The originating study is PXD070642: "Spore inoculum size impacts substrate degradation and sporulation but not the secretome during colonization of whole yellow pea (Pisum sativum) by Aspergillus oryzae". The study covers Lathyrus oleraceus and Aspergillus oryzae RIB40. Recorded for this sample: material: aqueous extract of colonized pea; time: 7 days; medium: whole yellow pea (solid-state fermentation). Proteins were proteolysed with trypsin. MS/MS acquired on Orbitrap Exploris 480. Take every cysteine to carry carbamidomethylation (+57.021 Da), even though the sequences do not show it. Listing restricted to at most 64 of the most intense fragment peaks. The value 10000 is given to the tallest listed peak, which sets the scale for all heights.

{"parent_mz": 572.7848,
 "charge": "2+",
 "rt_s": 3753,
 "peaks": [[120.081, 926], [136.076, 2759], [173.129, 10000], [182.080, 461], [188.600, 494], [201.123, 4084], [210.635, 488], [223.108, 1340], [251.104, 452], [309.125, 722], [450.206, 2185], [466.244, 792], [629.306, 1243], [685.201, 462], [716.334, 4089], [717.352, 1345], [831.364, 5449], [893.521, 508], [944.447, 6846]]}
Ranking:
1. SILDSYFSGR [99%]
Modified residues: none
Molecular formula: C51H77N13O17
Share of listed intensity explained: 85%
Backbone bonds with an ion: 5 of 9
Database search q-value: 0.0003
From protein: Formate dehydrogenase (AO090010000579, Q2TWF6)
Protein positions: 360-369
Taxon: Aspergillus oryzae
Stretches of unproven order: S1-I2, F7-R10
Ions assigned:
mz,ion
120.081,Imm-F
136.076,Imm-Y
173.129,a2
201.123,b2
223.108,SY-28 internal
251.104,SY internal
466.244,y4
629.306,y5
716.334,y6
831.364,y7
944.447,y8